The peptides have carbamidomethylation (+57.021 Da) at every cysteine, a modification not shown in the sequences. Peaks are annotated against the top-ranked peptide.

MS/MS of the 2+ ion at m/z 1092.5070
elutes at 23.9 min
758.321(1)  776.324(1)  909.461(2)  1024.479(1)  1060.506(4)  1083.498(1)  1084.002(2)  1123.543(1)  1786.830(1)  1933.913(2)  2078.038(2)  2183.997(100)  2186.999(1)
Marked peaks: b6-H2O 758.321 | b6 776.324 | y7 909.461 | y8 1024.479 | precursor-CH4SO²⁺ 1060.506 | precursor-H2O²⁺ 1083.498 | precursor-NH3²⁺ 1084.002 | y9 1123.543 | y15 1786.830 | y16 1933.913 | precursor 2183.997
Candidate: SYFSQYGEVVDCVIM[+15.9949]KDK (prob. 90%)
Chemical formula: C96H146N22O32S2
Precursor mass error: +3.6 ppm
Cleavages seen: 6 of 17
Protein's organism: Mus musculus
Order taken from the database: S1-Y2, S4-Y6, G7-V9, C12-K18

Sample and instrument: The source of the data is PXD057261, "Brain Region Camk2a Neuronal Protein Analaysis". Taxonomy: Mus musculus. Sample conditions: extract: BONCAT-labelled protein enrichment (DBCO beads). Proteins were cut into peptides with trypsin. The instrument in this experiment was timsTOF Pro.